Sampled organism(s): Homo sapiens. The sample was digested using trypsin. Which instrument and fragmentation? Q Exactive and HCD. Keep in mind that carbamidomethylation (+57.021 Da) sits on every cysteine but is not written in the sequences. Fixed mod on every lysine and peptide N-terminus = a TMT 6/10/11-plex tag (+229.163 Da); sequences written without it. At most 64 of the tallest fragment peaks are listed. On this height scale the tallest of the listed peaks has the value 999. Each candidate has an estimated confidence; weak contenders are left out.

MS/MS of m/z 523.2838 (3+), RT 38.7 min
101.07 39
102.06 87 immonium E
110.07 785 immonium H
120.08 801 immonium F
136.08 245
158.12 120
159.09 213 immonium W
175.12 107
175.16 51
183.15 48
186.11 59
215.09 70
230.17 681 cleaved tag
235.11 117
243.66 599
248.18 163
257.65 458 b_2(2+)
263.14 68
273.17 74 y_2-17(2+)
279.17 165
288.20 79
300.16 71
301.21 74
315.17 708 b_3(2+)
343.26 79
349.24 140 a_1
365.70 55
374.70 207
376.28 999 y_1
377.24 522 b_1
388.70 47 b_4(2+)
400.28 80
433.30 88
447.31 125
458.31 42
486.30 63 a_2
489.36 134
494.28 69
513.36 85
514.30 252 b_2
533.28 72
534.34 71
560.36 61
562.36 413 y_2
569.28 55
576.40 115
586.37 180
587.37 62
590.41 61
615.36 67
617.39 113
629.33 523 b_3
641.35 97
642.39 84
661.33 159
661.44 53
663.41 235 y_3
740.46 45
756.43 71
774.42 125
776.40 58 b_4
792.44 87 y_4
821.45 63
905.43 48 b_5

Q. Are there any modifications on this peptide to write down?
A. None.

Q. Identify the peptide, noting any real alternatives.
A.
1. FHDFETWK: 99%